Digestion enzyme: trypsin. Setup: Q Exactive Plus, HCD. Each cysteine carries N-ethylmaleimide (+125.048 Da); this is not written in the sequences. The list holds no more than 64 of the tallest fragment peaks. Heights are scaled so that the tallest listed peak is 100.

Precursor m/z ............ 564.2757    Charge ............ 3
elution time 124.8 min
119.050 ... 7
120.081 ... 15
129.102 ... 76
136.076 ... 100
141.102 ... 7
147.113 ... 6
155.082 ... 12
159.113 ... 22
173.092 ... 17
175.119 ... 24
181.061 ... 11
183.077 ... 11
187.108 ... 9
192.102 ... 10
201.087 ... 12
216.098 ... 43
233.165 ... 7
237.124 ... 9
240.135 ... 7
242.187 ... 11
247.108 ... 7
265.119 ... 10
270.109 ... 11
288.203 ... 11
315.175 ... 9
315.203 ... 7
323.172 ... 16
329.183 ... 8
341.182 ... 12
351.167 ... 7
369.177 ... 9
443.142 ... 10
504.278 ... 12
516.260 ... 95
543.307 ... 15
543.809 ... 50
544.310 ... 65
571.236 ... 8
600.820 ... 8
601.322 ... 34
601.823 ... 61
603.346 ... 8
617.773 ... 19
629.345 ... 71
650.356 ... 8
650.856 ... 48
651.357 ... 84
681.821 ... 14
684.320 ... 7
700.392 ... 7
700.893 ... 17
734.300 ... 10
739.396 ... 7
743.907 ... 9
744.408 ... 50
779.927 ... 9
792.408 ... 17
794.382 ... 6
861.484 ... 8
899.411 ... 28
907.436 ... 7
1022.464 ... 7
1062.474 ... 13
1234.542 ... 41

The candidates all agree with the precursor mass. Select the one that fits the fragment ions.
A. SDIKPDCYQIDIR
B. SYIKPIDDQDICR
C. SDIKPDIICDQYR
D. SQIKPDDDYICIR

D, that is, SQIKPDDDYICIR. b and y ions with a match: 2 for A, 2 for B, 1 for C and 15 for D.

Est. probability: 0.99
Fragment matches: 136.076 -> Y immonium, 175.119 -> y1, 216.098 -> b2, 242.187 -> internal-IK, 288.203 -> y2, 315.175 -> y4²⁺, 329.183 -> b3, 341.182 -> internal-KPD, 443.142 -> internal-PDDD, 516.260 -> y3, 617.773 -> y9²⁺, 629.345 -> y4, 681.821 -> y10²⁺, 792.408 -> y5, 899.411 -> b8, 907.436 -> y6, 1022.464 -> y7, 1062.474 -> b9, 1234.542 -> y9